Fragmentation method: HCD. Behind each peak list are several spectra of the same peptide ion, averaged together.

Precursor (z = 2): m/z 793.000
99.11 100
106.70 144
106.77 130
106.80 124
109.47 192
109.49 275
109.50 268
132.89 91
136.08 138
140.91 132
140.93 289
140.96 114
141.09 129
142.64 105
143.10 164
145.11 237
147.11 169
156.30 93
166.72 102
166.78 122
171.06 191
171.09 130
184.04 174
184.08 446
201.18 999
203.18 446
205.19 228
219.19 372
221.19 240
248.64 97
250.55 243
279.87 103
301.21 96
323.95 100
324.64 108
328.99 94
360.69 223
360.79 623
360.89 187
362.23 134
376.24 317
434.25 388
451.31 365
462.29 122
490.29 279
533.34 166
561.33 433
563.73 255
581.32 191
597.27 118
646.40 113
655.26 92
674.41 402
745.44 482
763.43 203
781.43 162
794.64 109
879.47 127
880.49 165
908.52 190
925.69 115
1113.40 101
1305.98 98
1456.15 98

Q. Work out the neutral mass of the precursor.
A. The calculation (m/z − 1.00728) × 2 returns 1583.985 Da.

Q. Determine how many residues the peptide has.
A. 9 residues long.

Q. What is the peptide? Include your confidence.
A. {"(+304.21)-GQALAYLLK(+304.21)": "high, 99%"}

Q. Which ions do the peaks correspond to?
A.
b5	745.44
b3	561.33
b4	674.41
y1	451.31
b2	490.29
b6	908.52
a3	533.34
imm Y	136.08
b1	362.23
a2	462.29

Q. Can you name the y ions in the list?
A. y1.